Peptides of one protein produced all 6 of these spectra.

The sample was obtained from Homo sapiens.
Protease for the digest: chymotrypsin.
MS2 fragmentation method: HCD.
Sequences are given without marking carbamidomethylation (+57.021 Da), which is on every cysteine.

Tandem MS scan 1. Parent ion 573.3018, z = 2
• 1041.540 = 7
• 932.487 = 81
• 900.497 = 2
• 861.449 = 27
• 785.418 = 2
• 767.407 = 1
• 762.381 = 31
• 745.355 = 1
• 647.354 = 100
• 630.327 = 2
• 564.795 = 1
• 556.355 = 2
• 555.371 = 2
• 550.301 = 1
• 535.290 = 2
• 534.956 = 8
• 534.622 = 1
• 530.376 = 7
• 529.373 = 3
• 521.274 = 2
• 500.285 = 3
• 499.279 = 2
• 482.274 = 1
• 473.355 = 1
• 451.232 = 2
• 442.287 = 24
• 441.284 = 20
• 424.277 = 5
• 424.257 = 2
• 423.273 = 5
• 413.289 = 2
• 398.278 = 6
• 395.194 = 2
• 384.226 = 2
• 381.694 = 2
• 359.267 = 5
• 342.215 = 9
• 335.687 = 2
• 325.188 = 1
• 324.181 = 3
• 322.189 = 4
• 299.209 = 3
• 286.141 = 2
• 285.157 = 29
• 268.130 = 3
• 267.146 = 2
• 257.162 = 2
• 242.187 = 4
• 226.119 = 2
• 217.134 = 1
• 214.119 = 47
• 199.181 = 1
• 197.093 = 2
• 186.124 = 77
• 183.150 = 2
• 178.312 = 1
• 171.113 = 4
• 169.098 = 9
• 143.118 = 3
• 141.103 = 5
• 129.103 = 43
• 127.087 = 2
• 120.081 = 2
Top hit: NVAVDPVERF
P(correct): 99%
Also possible: none in contention
Peak annotations: 120.08 F immonium, 143.12 int VA-CO, 171.11 int VA, 186.12 a2, 197.09 b2-NH3, 214.12 b2, 257.16 a3, 267.15 b3-H2O, 268.13 b3-NH3, 285.16 b3, 286.14 int AVD, 322.19 y2, 324.18 y5 2+, 381.69 y6 2+, 384.23 b4, 451.23 y3, 482.27 int PVER, 550.30 y4, 564.80 p-NH3 2+, 630.33 y5-NH3, 647.35 y5, 745.36 y6-NH3, 762.38 y6, 861.45 y7, 932.49 y8

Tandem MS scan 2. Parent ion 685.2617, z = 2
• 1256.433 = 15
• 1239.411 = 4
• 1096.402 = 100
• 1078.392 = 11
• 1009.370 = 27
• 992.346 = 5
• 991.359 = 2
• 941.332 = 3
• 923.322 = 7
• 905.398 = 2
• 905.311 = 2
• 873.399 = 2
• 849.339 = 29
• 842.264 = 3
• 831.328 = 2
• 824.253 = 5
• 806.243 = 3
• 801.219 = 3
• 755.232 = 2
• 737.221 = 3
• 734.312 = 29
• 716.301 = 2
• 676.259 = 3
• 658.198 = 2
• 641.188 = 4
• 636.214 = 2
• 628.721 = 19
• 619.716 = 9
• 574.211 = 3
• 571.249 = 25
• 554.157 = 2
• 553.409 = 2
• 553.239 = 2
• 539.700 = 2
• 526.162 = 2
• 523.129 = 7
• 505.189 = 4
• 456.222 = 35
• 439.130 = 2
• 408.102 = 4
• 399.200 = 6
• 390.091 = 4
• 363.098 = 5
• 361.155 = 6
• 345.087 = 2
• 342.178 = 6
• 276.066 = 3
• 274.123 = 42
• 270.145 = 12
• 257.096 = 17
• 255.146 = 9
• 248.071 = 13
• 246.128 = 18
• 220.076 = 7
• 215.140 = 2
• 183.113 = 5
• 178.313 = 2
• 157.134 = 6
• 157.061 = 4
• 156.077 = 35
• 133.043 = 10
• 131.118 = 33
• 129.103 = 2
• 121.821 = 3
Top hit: ICSCDYDGGSVH
P(correct): 99%
Also possible: none in contention
Peak annotations: 133.04 C(cam) immonium, 156.08 y1, 220.08 int CS-CO, 246.13 a2, 248.07 int CS, 255.15 y2, 274.12 b2, 276.07 int CD, 342.18 y3, 345.09 int SCD-H2O, 361.16 b3, 363.10 int SCD, 390.09 int CSC-H2O, 399.20 y4, 408.10 int CSC, 439.13 int CDY, 456.22 y5, 505.19 y9 2+, 523.13 int CSCD, 526.16 int SCDY, 539.70 y10-H2O 2+, 553.24 y6-H2O, 554.16 int CDYD, 571.25 y6, 619.72 y11-H2O 2+, 628.72 y11 2+, 636.21 b5, 676.26 p-H2O 2+, 716.30 y7-H2O, 734.31 y7, 831.33 y8-H2O, 849.34 y8, 991.36 y9-H2O, 1009.37 y9, 1078.39 y10-H2O, 1096.40 y10, 1256.43 y11

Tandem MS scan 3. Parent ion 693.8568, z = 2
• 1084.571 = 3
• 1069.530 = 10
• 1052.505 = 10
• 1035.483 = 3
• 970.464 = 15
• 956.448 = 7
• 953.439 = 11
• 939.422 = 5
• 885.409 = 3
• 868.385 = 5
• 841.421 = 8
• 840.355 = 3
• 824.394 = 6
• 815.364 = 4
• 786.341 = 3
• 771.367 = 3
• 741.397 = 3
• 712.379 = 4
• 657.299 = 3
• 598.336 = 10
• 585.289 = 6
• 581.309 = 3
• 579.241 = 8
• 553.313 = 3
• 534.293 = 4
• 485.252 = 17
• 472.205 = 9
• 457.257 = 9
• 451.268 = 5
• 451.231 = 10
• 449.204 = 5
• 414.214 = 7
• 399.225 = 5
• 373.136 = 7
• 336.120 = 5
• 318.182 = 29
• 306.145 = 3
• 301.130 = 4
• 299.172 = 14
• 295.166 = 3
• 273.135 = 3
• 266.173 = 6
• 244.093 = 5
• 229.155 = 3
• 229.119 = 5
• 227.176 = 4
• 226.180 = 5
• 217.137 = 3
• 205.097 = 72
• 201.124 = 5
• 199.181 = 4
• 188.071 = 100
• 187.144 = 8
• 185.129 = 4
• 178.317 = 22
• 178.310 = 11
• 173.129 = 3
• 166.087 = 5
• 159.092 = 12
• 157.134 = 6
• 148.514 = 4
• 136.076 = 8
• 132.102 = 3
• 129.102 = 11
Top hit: AINWINEEVIW
P(correct): 99%
Also possible: none in contention
Peak annotations: 157.13 a2, 159.09 W immonium, 185.13 b2, 205.10 y1, 299.17 b3, 318.18 y2, 373.14 int NEE, 414.21 int INW, 457.26 a4, 472.21 int NEEV, 485.25 b4, 581.31 b5-NH3, 598.34 b5, 712.38 b6, 771.37 y6-H2O, 824.39 b7-NH3, 841.42 b7, 953.44 b8-NH3, 970.46 b8, 1052.51 b9-NH3, 1069.53 b9

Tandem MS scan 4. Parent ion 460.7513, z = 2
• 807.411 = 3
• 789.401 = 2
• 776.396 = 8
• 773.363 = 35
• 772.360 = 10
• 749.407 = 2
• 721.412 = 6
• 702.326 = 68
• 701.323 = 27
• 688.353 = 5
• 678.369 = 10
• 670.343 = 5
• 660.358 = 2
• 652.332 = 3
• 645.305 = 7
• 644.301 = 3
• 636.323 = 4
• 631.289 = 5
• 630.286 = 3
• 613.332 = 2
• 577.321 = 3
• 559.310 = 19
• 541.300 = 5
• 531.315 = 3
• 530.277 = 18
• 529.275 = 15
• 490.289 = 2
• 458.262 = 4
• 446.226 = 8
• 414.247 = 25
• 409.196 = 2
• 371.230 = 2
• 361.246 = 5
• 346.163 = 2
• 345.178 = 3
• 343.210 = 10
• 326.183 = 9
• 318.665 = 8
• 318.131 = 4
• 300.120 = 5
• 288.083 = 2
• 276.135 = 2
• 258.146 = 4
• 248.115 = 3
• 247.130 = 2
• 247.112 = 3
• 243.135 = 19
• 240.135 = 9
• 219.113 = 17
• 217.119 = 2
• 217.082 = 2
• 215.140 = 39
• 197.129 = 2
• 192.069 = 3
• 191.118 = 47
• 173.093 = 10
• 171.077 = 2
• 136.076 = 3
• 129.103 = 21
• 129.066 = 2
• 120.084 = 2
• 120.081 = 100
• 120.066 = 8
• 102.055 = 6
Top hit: LETSEKIT
P(correct): 99%
Also possible: none in contention
Peak annotations: 102.06 y1-H2O, 120.07 y1, 215.14 a2, 243.14 b2, 361.25 y3, 490.29 y4, 559.31 y5-H2O, 577.32 y5, 660.36 y6-H2O, 670.34 b6-H2O, 678.37 y6, 688.35 b6, 789.40 y7-H2O, 807.41 y7

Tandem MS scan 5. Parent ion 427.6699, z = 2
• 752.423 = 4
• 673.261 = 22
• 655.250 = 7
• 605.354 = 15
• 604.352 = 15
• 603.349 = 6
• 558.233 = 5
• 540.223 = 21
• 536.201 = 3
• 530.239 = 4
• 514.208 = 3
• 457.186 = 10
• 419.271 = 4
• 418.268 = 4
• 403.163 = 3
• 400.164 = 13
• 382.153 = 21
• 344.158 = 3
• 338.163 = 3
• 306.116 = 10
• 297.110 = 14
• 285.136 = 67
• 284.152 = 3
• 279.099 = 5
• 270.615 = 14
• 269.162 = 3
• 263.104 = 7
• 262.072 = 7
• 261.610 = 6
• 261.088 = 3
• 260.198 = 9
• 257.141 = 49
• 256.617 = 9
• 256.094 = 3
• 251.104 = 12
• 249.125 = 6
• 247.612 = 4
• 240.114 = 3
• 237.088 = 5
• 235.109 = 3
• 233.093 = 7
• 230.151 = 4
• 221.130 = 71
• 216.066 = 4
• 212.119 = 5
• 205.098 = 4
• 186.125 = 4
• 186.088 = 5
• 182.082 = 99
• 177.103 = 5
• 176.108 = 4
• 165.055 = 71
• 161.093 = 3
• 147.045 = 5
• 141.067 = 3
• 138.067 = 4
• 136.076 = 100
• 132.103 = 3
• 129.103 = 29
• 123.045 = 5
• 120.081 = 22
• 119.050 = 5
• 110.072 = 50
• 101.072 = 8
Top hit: HFDGTDY
P(correct): 99%
Also possible: none in contention
Peak annotations: 110.07 H immonium, 120.08 F immonium, 136.08 Y immonium, 182.08 y1, 235.11 int FD-CO, 257.14 a2, 263.10 int FD, 270.62 b5-H2O 2+, 279.10 y2-H2O, 285.14 b2, 297.11 y2, 382.15 b3-H2O, 400.16 b3, 457.19 b4, 530.24 a5, 540.22 b5-H2O, 558.23 b5, 655.25 b6-H2O, 673.26 b6

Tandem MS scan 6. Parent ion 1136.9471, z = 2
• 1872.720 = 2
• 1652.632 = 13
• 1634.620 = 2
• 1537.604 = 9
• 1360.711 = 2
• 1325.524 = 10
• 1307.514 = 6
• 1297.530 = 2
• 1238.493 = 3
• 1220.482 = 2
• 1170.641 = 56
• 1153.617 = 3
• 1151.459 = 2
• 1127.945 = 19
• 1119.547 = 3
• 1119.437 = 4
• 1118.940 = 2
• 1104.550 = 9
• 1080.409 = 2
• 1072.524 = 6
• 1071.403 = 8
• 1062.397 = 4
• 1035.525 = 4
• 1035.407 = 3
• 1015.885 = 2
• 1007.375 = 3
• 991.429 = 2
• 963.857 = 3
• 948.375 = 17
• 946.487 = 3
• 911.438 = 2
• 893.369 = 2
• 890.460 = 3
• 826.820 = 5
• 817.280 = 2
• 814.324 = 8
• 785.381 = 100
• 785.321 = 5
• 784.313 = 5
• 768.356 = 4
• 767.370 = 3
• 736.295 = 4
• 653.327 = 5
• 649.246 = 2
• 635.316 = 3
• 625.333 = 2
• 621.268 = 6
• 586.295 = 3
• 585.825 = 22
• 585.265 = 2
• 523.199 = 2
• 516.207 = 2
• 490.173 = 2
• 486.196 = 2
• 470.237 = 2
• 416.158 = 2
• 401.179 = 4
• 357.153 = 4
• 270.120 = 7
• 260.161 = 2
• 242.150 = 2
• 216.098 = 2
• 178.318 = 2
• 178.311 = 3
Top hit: ERDGKTCSGCSSPDN(deam)GGCSQL
P(correct): 99%
Also possible: none in contention
Peak annotations: 242.15 y2-H2O, 260.16 y2, 401.18 b3, 586.30 b5, 621.27 y6, 736.30 y7, 826.82 b15 2+, 948.38 y9, 963.86 b18 2+, 991.43 b9, 1007.38 b19 2+, 1035.41 y10, 1062.40 b20-H2O 2+, 1071.40 b20 2+, 1127.95 p-H2O 2+, 1151.46 b10, 1220.48 b11-H2O, 1238.49 b11, 1297.53 a12, 1307.51 b12-H2O, 1325.52 b12, 1537.60 b14, 1634.62 b15-H2O, 1652.63 b15, 1872.72 y18

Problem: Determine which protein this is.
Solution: Pro-epidermal growth factor (EGF, P01133).

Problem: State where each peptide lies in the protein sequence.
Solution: AINWINEEVIW (122-132), NVAVDPVERF (162-171), LETSEKIT (196-203), ICSCDYDGGSVH (228-239), ERDGKTCSGCSSPDNGGCSQL (430-450), HFDGTDY (497-503).

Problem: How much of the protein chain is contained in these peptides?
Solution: Of 1207 residues, they cover 69 (6%).